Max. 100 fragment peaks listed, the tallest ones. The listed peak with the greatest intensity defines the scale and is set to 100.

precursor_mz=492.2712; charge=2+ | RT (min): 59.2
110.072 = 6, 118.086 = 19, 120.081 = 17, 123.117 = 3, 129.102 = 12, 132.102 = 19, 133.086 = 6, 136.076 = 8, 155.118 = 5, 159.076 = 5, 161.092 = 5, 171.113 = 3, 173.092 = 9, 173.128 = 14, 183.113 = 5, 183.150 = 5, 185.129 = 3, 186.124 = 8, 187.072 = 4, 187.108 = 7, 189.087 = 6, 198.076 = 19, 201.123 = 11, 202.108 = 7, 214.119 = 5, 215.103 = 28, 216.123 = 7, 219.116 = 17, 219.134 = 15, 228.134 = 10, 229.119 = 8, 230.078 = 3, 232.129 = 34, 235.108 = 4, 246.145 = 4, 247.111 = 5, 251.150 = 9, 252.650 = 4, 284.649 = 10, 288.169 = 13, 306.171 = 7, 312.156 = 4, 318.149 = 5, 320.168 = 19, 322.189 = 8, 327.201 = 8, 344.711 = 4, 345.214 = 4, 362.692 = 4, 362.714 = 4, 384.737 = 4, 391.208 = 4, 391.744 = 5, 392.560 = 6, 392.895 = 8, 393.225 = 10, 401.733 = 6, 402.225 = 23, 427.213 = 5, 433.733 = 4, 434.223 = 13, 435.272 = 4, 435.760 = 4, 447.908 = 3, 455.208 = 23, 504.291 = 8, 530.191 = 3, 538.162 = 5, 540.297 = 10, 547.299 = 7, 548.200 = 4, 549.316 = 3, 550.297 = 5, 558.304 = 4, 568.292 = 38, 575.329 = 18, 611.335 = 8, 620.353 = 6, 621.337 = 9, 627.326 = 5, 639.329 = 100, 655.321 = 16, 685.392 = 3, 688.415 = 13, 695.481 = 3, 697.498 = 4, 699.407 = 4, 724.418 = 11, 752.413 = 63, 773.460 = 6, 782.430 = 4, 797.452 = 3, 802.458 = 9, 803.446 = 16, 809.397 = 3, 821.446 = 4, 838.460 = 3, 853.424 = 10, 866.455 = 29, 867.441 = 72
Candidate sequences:
1. M(ox)VAHLAINV (firm, 99%)
Mods: oxidation on M1; Monoisotopic mass: 982.5270 Da; Precursor mass error: +0.9 ppm; Share of listed intensity explained: 49%; Backbone bonds with an ion: 7 of 8; Precursor neutral mass: 982.528 Da; Residues the ladder does not order: M1-V2
Identified fragments: y1 118.09, y2 232.13, y3 345.21, b2 247.11, b3 318.15, b4 455.21, b5 568.29, b5 2+ 284.65, b6 639.33, b6 2+ 320.17, b7 752.41, b8 866.46, b8 2+ 433.73, y2-H2O 214.12, y2-NH3 215.10, y3-H2O 327.20, b2-CH4SO 183.11, b4-CH4SO 391.21, b5-CH4SO 504.29, b6-CH4SO 575.33, b7-CH4SO 688.42, b8-CH4SO 802.46, a2 219.12, a4 427.21, a5 540.30, a6 611.34, a7 724.42, a8 838.46, AHL internal 322.19, AHLA internal 393.23, HLAI internal 435.27, H immonium 110.07

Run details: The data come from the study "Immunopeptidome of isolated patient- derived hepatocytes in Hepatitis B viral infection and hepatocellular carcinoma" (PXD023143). Taxon: Homo sapiens. Sample conditions: extract: HLA-I bound peptides (immunoprecipitation). No protease digestion was performed before the peptides were measured. The peptide ions were fragmented by HCD; the mass spectrometer was Orbitrap Fusion Lumos.